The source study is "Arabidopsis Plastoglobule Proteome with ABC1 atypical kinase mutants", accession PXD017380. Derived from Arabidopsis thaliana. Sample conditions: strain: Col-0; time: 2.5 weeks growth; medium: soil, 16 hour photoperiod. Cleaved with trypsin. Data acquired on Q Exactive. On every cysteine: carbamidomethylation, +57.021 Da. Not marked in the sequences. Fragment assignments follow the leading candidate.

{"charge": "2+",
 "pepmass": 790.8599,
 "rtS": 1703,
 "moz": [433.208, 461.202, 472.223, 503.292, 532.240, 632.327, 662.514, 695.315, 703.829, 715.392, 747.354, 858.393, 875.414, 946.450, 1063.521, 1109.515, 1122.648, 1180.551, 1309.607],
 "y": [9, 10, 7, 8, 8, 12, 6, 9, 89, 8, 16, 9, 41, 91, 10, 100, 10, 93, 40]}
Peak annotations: 632.327 is y5; 747.354 is y6; 875.414 is y7; 946.450 is y8; 1109.515 is y9; 1180.551 is y10; 1309.607 is y11; 703.829 is y12^2; 858.393 is y7-NH3; 695.315 is y12-NH3^2; 461.202 is internal PEAY; 532.240 is internal PEAYA
Sequence: SSPEAYAQDEENLK, very strong, 99%
Formula: C66H101N17O28
Calculated monoisotopic mass: 1579.7002 Da
Precursor error: +3.2 ppm
Share of listed intensity explained: 90%
Backbone bonds with an ion: 8 of 13
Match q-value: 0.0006
Protein's organism: Arabidopsis thaliana
Order taken from the database: E10-K14